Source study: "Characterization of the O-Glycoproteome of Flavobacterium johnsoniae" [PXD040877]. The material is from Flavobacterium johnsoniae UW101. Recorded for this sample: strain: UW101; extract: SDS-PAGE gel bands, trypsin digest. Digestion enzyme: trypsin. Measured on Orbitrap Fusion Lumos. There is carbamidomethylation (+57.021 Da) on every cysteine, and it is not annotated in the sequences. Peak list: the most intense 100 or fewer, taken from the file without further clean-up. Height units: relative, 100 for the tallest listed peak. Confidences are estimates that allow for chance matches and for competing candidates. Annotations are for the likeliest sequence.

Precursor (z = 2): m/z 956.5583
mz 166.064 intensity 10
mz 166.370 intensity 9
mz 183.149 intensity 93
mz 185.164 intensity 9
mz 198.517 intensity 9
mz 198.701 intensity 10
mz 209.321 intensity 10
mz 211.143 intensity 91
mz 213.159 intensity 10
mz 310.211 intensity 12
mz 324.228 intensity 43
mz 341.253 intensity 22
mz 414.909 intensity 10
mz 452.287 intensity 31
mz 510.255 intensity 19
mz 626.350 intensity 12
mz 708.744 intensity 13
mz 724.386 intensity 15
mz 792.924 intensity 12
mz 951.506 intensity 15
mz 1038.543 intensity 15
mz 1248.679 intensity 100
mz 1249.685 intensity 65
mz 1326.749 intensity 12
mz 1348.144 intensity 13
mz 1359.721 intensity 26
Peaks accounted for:
510.255 y_4
724.386 y_6 +TI
951.506 y_8 +NL
1038.543 y_9 +S
1248.679 y_11 +PL
213.159 b_2 +IV
310.211 b_3 +P
1359.721 y_12-NH3
185.164 a_2
324.228 internal PIL
452.287 internal PILQ
626.350 internal PLSNLT
1249.685 y_11 M+1
Candidate sequences:
1) IVPILQPLSNLTIDFTK 0.90
Elemental formula: C90H150N20O25
Intensity explained: 54%
Bond coverage: 7 of 16
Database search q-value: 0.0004
Organism: Flavobacterium johnsoniae
Measured neutral mass: 1911.102 Da